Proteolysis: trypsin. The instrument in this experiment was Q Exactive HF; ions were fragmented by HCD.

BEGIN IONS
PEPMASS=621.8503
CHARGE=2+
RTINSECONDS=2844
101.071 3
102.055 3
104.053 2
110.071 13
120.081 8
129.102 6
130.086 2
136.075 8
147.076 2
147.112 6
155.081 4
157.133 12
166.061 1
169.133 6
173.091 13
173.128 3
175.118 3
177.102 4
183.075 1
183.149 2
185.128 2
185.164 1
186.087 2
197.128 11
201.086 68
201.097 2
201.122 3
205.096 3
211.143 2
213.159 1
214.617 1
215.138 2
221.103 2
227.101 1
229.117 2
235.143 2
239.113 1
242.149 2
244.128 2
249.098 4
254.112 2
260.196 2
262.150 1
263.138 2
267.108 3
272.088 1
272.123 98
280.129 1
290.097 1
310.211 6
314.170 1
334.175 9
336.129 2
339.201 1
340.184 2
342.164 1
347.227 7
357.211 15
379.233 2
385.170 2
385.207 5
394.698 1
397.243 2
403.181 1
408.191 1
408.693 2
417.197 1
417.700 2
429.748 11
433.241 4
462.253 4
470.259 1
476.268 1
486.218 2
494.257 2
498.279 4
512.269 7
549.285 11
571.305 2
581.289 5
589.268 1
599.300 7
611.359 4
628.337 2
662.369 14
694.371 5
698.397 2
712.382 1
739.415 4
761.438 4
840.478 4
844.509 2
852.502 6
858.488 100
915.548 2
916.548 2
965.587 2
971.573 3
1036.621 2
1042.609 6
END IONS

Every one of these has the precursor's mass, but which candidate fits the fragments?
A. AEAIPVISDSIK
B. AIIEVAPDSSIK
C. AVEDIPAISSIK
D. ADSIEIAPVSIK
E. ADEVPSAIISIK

A = AEAIPVISDSIK. Ion types: b and y; matched: 14 for A, 5 for B, 3 for C, 3 for D and 3 for E.

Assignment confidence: firm, 99%
Fragment matches: immonium E at 102.055; y1-H2O at 129.102; y1-NH3 at 130.086; y1 at 147.112; AI-CO internal at 157.133; PV-CO internal at 169.133; a2 at 173.091; IS-CO internal at 173.128; b2-H2O at 183.075; IP-CO internal at 183.149; AI internal at 185.128; VI-CO internal at 185.164; PV internal at 197.128; b2 at 201.086; IS internal at 201.122; IP internal at 211.143; VI internal at 213.159; a3 at 244.128; b3-H2O at 254.112; y2 at 260.196; SDS-H2O internal at 272.088; b3 at 272.123; SDS internal at 290.097; IPV internal at 310.211; EAI internal at 314.170; y3 at 347.227; a4 at 357.211; b4 at 385.207; PVIS internal at 397.243; ISDS internal at 403.181; y8²⁺ at 429.748; y4 at 462.253; PVISD internal at 512.269; y5 at 549.285; PVISDS internal at 599.300; y6 at 662.369; y7 at 761.438; y8-H2O at 840.478; y8 at 858.488; y9 at 971.573; y10 at 1042.609